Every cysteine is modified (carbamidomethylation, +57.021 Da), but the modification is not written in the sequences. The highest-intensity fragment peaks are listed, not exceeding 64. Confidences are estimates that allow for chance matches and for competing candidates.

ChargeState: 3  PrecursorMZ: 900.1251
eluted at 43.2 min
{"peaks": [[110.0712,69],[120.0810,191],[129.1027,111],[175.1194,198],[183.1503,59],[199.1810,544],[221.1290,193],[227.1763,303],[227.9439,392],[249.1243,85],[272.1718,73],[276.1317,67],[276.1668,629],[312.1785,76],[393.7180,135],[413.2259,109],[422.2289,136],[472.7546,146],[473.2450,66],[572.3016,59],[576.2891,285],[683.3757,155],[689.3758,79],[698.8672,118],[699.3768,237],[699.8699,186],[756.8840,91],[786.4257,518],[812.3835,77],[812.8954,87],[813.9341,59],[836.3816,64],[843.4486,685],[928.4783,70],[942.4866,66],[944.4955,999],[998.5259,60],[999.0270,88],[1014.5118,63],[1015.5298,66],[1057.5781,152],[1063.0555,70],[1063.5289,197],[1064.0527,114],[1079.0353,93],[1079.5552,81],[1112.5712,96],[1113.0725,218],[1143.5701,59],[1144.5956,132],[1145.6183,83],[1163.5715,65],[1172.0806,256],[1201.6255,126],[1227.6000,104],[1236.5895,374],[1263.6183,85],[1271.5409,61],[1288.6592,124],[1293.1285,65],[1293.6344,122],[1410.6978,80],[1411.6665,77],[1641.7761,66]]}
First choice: LLEGEETRFSTFSGSITGPLYTHR, 50%; alternatively LLEGEETRFSTFSGSITGPIYTHR, 50%
The I/L forms fit the peaks equally well.
Observed mass: 2697.353 Da
Peak annotations under the best match: H immonium (110.0712), F immonium (120.0810), y1 (175.1194), a2 (199.1810), TF-CO internal (221.1290), b2 (227.1763), TF internal (249.1243), y2 (312.1785), y6²⁺ (393.7180), y3 (413.2259), y7²⁺ (422.2289), y8²⁺ (472.7546), y4 (576.2891), y5 (689.3758), y6 (786.4257), b15-H2O²⁺ (812.3835), y7 (843.4486), b8 (928.4783), y8 (944.4955), y18²⁺ (1014.5118), y9 (1057.5781), y19²⁺ (1079.0353), b21²⁺ (1143.5701), y10 (1144.5956), y21-NH3²⁺ (1163.5715), y21²⁺ (1172.0806), y11 (1201.6255), y22-H2O²⁺ (1227.6000), y22²⁺ (1236.5895), b11 (1263.6183), y12 (1288.6592), y23²⁺ (1293.1285), y23²⁺ 13C (1293.6344), b12 (1410.6978), b15 (1641.7761)

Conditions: Organisms in this study: Mus musculus and Heterocephalus glaber. Experimental condition: extract: in-gel tryptic digest. Digestion of the proteins employed trypsin. Fragment spectra were generated by HCD and measured on Orbitrap Exploris 480.